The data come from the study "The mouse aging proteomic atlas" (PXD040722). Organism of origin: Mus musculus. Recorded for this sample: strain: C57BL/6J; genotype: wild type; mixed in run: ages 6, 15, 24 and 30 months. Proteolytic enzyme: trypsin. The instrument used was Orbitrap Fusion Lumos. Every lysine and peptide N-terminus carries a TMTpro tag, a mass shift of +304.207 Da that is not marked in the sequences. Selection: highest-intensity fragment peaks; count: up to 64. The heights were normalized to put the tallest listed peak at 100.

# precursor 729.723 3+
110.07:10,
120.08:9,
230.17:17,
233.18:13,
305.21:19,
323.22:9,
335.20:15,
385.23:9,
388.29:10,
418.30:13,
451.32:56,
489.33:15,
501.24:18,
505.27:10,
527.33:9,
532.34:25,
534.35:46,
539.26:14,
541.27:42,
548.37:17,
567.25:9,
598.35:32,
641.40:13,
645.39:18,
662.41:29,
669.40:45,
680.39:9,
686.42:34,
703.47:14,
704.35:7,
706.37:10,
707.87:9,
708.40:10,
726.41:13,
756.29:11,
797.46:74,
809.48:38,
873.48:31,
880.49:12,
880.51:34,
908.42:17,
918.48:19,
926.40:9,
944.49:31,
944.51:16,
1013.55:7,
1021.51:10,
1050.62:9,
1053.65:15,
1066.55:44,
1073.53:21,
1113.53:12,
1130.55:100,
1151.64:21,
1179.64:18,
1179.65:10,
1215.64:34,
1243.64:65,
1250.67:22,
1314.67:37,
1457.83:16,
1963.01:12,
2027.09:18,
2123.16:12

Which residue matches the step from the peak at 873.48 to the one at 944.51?
Gap of 71.03 observed, consistent with residue mass 71.04 for alanine (A).

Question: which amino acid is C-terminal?
K, that is, lysine.

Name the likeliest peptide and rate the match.
LNHQM(ox)EGLAFQM(ox)K
Est. probability: 0.99

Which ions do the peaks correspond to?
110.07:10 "immonium H",
120.08:9 "immonium F",
230.17:17 "?",
233.18:13 "?",
305.21:19 "tag ion",
323.22:9 "?",
335.20:15 "b3++",
385.23:9 "?",
388.29:10 "?",
418.30:13 "b1",
451.32:56 "y1",
489.33:15 "?",
501.24:18 "?",
505.27:10 "?",
527.33:9 "?",
532.34:25 "b2",
534.35:46 "y2-CH4SO",
539.26:14 "?",
541.27:42 "?",
548.37:17 "?",
567.25:9 "?",
598.35:32 "y2",
641.40:13 "a3",
645.39:18 "?",
662.41:29 "y3-CH4SO",
669.40:45 "b3",
680.39:9 "?",
686.42:34 "?",
703.47:14 "?",
704.35:7 "?",
706.37:10 "?",
707.87:9 "?",
708.40:10 "y3-H2O",
726.41:13 "y3",
756.29:11 "?",
797.46:74 "b4",
809.48:38 "y4-CH4SO",
873.48:31 "y4",
880.49:12 "b5-CH4SO",
880.51:34 "y5-CH4SO",
908.42:17 "?",
918.48:19 "?",
926.40:9 "?",
944.49:31 "b5",
944.51:16 "y5",
1013.55:7 "?",
1021.51:10 "?",
1050.62:9 "y7-CH4SO",
1053.65:15 "?",
1066.55:44 "b7-CH4SO",
1073.53:21 "b6",
1113.53:12 "b7-NH3",
1130.55:100 "b7",
1151.64:21 "?",
1179.64:18 "b8-CH4SO",
1179.65:10 "?",
1215.64:34 "a8",
1243.64:65 "b8",
1250.67:22 "b9-CH4SO",
1314.67:37 "b9",
1457.83:16 "?",
1963.01:12 "?",
2027.09:18 "?",
2123.16:12 "?"

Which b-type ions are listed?
b1, b2, b3, b4, b5, b6, b7, b8 and b9.

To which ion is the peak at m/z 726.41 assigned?
m/z 726.41 represents y3, namely the last 3 residues (QMK), charge 1+.

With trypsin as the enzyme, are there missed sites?
No, none.

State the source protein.
Apolipoprotein A-IV (Apoa4, P06728), residues 234 to 246.